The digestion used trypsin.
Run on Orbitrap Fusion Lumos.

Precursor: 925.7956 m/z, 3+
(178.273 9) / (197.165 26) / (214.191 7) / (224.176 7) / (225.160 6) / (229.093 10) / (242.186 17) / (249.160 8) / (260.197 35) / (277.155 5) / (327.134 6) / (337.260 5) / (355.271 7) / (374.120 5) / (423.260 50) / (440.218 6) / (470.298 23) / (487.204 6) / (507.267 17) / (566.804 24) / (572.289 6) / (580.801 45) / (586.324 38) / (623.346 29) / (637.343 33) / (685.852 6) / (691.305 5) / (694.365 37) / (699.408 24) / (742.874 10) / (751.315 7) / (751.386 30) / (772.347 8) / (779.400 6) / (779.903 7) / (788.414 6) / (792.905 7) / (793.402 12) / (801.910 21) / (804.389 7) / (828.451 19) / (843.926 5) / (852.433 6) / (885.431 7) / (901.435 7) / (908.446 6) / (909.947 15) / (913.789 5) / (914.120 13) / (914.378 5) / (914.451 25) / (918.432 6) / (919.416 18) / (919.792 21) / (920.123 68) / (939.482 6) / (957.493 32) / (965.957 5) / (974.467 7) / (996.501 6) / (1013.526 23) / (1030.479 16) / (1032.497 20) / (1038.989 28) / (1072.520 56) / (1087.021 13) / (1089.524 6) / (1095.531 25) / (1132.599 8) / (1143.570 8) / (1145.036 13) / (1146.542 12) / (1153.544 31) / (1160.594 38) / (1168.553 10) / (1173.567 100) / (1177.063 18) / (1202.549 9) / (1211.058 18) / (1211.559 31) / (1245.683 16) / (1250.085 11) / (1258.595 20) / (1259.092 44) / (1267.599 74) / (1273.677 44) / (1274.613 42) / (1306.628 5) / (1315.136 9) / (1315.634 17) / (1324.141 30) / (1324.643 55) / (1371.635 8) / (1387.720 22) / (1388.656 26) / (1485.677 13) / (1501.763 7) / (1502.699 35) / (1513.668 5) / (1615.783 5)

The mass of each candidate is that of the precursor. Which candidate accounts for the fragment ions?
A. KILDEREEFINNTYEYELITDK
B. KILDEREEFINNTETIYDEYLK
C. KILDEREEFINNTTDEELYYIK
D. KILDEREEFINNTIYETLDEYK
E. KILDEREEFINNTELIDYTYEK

Result: C, KILDEREEFINNTTDEELYYIK. Matches (b and y ions) = 24 for A, 28 for B, 38 for C, 24 for D and 24 for E.

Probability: 99%
Peak assignments: a2 (214.191), b2-H2O (224.176), b2-NH3 (225.160), internal NN (229.093), b2 (242.186), internal LY-CO (249.160), y2 (260.197), internal LY (277.155), internal YY (327.134), b3-H2O (337.260), b3 (355.271), internal DEE (374.120), y3 (423.260), internal LYY (440.218), b4 (470.298), internal DEEL (487.204), b8 2+ (507.267), b9-NH3 2+ (572.289), b9 2+ (580.801), y4 (586.324), b10 2+ (637.343), b11-NH3 2+ (685.852), b11 2+ (694.365), y5 (699.408), b12-NH3 2+ (742.874), b12 2+ (751.386), b13-H2O 2+ (792.905), b13-NH3 2+ (793.402), b13 2+ (801.910), y6 (828.451), b14-NH3 2+ (843.926), b14 2+ (852.433), b15-NH3 2+ (901.435), b15 2+ (909.947), precursor-H2O 3+ (919.792), precursor-NH3 3+ (920.123), y7-H2O (939.482), y7 (957.493), b16-NH3 2+ (965.957), b16 2+ (974.467), b8-NH3 (996.501), b8 (1013.526), b17-NH3 2+ (1030.479), b17 2+ (1038.989), y8 (1072.520), b18-NH3 2+ (1087.021), b18 2+ (1095.531), a9 (1132.599), b9-NH3 (1143.570), y18-NH3 2+ (1145.036), y18 2+ (1153.544), b9 (1160.594), b19-NH3 2+ (1168.553), y9 (1173.567), b19 2+ (1177.063), y19-NH3 2+ (1202.549), y19 2+ (1211.058), y19 2+ iso1 (1211.559), a10 (1245.683), b20-NH3 2+ (1250.085), b20 2+ (1258.595), y20-NH3 2+ (1259.092), y20 2+ (1267.599), b10 (1273.677), y10 (1274.613), b21-NH3 2+ (1306.628), b21 2+ (1315.136), y21-NH3 2+ (1315.634), y21 2+ (1324.141), y21 2+ iso1 (1324.643), y11-NH3 (1371.635), b11 (1387.720), y11 (1388.656), y12-NH3 (1485.677), b12 (1501.763), y12 (1502.699), y13 (1615.783)